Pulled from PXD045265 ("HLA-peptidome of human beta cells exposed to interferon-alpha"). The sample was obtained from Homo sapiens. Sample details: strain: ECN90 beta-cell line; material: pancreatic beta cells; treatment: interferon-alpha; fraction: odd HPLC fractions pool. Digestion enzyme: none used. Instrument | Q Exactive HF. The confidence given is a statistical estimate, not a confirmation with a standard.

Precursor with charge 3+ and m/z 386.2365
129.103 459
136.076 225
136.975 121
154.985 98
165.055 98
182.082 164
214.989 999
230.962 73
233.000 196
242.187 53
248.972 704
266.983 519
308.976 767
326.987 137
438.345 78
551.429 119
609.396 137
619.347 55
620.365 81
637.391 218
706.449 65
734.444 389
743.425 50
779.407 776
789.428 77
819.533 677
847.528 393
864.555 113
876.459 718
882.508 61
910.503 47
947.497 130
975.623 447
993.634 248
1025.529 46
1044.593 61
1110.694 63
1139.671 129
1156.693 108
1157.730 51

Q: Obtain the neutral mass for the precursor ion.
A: The neutral mass is 1155.688 Da, from (m/z − 1.00728) × 3.

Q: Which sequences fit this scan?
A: RRPQVPIKY (confident, 98%)

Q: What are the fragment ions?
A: 819.533 [a7], 975.623 [b8], 847.528 [b7], 734.444 [b6], 136.076 [imm(Y)], 637.391 [b5], 182.082 [y1], 609.396 [a5], 1156.693 [prec], 620.365 [b5-NH3], 706.449 [a6]

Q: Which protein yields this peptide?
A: Mitogen-activated protein kinase kinase kinase 20 (MAP3K20, Q9NYL2), residues 616 to 624.

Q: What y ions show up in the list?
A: y1.

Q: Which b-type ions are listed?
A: b5, b6, b7 and b8.